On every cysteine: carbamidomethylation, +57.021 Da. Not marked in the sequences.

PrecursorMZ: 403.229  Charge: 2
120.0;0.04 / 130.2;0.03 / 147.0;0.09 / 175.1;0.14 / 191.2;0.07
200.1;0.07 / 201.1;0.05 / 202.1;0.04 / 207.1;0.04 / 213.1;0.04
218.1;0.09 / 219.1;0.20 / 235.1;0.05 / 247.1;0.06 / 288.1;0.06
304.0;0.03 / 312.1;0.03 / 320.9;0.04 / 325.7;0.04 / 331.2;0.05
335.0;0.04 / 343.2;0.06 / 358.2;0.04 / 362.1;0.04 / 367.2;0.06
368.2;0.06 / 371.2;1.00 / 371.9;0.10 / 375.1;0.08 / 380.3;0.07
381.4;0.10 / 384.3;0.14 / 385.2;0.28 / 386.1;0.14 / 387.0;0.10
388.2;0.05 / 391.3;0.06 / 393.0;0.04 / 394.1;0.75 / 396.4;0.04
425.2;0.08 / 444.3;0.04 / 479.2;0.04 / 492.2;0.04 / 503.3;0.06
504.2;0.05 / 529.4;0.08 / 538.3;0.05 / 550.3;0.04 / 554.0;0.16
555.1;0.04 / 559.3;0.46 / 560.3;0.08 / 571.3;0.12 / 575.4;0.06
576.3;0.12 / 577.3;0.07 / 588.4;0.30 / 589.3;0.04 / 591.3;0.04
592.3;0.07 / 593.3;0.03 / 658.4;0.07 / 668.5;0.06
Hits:
* M[+15.9949]VDLIAK 99%
Mods: oxidation on M1; Calculated mass: 804.4415 Da; Matched intensity: 35%; Cleavages seen: 6 of 6; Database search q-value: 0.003; Protein's organism: Thermaerobacillus caldiproteolyticus; Observed mass: 804.443 Da; Stretches of unproven order: none
Peak assignments: 394.1 -> parent-H2O^2, 559.3 -> y(5), 588.4 -> b(5), 219.1 -> a(2), 147.0 -> y(1), 218.1 -> y(2), 560.3 -> y(5) iso1, 200.1 -> y(2)-H2O, 658.4 -> y(6), 247.1 -> b(2), 331.2 -> y(3), 362.1 -> b(3), 589.3 -> b(5) iso1, 120.0 -> a(1), 444.3 -> y(4)

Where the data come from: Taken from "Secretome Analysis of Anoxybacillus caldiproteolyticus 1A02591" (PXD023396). Species sampled: Thermaerobacillus caldiproteolyticus. Experimental condition: strain: 1A02591; material: culture supernatant (secretome); medium: casein medium (0.3% casein, 0.2% yeast extract, artificial seawater, pH 7.5); time: 12 h growth at 55°C; extract: TCA/acetone precipitated proteins, trypsin digest; genome: JAEILW000000000. The digestion used trypsin. Instrument: LTQ Orbitrap Elite; fragmentation: CID. Fragment masses are of low resolution, good to about 0.5 m/z.